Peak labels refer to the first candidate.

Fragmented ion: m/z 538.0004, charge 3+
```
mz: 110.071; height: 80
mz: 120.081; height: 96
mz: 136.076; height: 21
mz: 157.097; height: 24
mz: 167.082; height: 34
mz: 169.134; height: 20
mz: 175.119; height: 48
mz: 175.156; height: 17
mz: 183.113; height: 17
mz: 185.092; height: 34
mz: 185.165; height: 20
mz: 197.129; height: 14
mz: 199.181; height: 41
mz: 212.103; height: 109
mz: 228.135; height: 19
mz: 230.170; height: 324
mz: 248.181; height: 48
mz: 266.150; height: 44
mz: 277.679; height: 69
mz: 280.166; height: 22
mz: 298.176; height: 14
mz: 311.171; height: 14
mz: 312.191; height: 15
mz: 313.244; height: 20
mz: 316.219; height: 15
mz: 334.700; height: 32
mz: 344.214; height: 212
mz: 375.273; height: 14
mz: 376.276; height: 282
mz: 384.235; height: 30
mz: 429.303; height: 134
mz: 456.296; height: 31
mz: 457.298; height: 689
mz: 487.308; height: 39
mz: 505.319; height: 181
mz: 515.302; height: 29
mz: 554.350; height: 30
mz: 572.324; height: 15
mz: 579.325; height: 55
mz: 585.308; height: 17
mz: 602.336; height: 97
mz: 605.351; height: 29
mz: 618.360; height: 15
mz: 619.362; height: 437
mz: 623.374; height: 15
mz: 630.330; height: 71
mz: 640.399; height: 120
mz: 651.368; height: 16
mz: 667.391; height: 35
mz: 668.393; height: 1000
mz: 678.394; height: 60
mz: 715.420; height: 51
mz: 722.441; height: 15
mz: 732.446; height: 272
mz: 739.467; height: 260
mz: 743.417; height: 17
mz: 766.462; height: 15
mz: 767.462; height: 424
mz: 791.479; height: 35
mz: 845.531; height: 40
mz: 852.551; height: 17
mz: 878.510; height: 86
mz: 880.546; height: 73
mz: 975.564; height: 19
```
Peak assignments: y1 (376.276); y2 (505.319); y3 (619.362); y4 (732.446); y5 (845.531); b1 (344.214); b2 (457.298); b3 (554.350); b4 (668.393); b5 (767.462); b6 (880.546); y2-H2O (487.308); y3-NH3 (602.336); y4-NH3 (715.420); b4-NH3 (651.368); a1 (316.219); a2 (429.303); a4 (640.399); a5 (739.467); a6 (852.551); int PN (212.103); int IN (228.135); int PNV (311.171); intact tag (230.170)
Candidate sequences:
1. (tmt)-NLPNVIINEK(tmt)	very high
Calculated mass: 1610.9761 Da; Intensity explained: 78%; Bond coverage: 9 of 9; Source protein: U3 small nucleolar RNA-associated protein 14 homolog A (UTP14A, Q9BVJ6); Position in protein: 663-672; Species: Homo sapiens; Precursor neutral mass: 1610.979 Da; Order not shown by the fragments: none

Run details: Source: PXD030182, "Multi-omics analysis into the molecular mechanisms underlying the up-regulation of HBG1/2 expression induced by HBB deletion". The sample comes from Homo sapiens. The study asks how homozygous knockout of HBB in the human erythroid progenitor cell line HUDEP2 leads to up-regulation of HBG1/2 (fetal globin). Wild-type and HBB-knockout cells (three biological replicates each) were compared by ATAC-seq, RNA-seq, TMT-labelled proteomics and TiO2-enriched phosphoproteomics. Experimental condition: strain: HUDEP2; material: cells; mixed conditions: wild type and HBB knockout. Proteolytic enzyme: trypsin. Mass spectrometer LTQ Orbitrap, fragmentation HCD.